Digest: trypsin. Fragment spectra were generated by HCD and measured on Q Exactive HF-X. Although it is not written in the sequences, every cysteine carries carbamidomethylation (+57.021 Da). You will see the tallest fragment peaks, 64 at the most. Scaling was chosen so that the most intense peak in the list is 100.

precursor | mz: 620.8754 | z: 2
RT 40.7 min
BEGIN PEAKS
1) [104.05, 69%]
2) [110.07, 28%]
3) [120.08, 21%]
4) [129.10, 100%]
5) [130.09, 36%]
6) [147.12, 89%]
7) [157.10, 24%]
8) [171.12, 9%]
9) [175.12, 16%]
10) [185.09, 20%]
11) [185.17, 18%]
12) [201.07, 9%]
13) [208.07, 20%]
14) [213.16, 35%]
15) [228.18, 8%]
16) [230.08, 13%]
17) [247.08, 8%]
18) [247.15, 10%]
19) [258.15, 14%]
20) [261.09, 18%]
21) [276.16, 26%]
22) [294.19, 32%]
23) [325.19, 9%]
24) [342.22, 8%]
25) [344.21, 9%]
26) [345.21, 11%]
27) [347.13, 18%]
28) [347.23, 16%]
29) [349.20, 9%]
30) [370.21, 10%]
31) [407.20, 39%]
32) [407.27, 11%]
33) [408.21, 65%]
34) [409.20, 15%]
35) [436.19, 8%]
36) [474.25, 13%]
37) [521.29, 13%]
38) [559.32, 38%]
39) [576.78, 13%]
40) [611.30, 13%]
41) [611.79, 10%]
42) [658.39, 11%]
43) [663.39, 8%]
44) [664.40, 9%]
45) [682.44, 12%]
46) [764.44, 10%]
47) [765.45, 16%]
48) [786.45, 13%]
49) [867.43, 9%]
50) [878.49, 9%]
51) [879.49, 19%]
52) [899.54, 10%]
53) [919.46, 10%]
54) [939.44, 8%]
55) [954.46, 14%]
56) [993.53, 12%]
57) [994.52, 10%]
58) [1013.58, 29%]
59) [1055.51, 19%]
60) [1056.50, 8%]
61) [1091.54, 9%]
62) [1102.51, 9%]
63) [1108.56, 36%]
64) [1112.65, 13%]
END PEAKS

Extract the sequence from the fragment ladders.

Neutral mass 1239.736 Da (precursor m/z 620.8754, 2+).

Here is the y series, read from the C-terminus and starting from water plus a proton (19.018):
y1 147.12: +128.10 = K
y3 347.23: +200.11 = a gap that could be L/I + S, or T + V
y5 559.32: +212.09 = a gap that could be D + P
y6 658.39: +99.07 = V
y7 786.45: +128.06 = Q
y8 899.54: +113.09 = L/I
y9 1013.58: +114.04 = N
y10 1112.65: +99.07 = V
Difference between MH+ and the last y ion: 128.09 = K

Take a proton (1.007) as the start and read the b series from the N-terminus:
b2 228.18: +227.17 = a gap that could be K + V
b3 342.22: +114.04 = N
b(n) 682.44: +340.22 = an unassigned stretch

Putting the steps together: KVNLQV[212.09 Da][200.11 Da]K. This is not a full sequence. Any L could be I.

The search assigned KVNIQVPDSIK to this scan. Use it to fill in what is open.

The gap of 212.09 is PD, calculated 212.080.
The gap of 200.11 is SI, calculated 200.116.
The whole peptide comes to 1239.719 Da, against 1239.736 measured.

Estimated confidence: secure, 99%
Fragment ions:
129.10,y1-H2O
130.09,y1-NH3
147.12,y1
228.18,b2
325.19,b3-NH3
342.22,b3
347.23,y3
559.32,y5
658.39,y6
682.44,b6
786.45,y7
899.54,y8
1013.58,y9
1112.65,y10